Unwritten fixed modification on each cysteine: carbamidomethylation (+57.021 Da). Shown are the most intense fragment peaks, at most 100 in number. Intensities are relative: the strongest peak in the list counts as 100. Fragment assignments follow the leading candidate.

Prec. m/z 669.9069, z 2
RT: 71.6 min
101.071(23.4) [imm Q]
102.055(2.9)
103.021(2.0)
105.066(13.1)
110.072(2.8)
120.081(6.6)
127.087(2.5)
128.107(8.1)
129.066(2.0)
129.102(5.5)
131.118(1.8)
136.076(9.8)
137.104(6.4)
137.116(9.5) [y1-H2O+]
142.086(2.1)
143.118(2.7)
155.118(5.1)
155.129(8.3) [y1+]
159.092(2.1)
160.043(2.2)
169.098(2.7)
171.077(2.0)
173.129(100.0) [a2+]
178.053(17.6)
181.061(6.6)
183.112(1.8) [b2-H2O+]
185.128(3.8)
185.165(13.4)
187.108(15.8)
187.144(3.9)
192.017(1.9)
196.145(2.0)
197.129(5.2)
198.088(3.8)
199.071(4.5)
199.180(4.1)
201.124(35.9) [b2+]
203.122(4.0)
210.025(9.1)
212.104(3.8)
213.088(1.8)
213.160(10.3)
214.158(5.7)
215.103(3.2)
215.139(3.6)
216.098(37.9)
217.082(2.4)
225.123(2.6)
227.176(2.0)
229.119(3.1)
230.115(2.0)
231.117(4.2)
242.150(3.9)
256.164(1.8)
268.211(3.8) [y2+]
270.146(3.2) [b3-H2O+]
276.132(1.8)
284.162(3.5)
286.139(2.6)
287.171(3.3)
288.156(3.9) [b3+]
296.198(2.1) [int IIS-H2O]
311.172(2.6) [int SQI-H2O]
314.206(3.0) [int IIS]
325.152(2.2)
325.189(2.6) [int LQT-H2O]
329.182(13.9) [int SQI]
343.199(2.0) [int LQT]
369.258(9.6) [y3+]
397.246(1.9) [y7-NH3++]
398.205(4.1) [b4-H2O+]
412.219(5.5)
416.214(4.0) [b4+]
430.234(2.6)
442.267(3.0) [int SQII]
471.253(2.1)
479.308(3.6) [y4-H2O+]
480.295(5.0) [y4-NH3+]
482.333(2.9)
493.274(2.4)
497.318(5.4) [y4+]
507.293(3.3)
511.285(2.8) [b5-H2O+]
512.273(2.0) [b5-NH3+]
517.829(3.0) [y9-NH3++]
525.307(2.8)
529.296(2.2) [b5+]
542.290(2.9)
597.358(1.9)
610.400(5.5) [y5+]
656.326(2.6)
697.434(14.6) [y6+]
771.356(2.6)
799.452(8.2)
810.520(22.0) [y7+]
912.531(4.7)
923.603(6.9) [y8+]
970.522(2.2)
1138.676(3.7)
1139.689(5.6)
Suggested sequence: TVSQIISLQTLK[+8.0142]
Conf.: firm, 99%
Mods: a heavy SILAC label on K12; Calculated monoisotopic mass: 1337.8010 Da; Matched intensity: 48%; Bond coverage: 10 of 11; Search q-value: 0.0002; Protein match: Ribosomal L1 domain-containing protein 1 (RSL1D1, O76021)

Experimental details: Species of origin: Homo sapiens. The study identifies proteins bound to the translation initiation factor eIF4A1 in HEK293 cells. Lysates from unlabelled naive cells and heavy-labelled cells expressing SBP-tagged eIF4A1 were subjected to streptavidin pulldown and pooled for a single SILAC LC-MS/MS analysis. SILAC labelling (light naive, heavy SBP-eIF4A1); streptavidin pulldown from lysates; pulldowns pooled; LC-MS/MS on Q Exactive. Conditions of this sample: strain: HEK293; material: cells; extract: streptavidin pulldown; silac mix: light naive cells vs heavy SBP-tagged eIF4A1-expressing cells. enzyme=trypsin. Spectrometer: Q Exactive.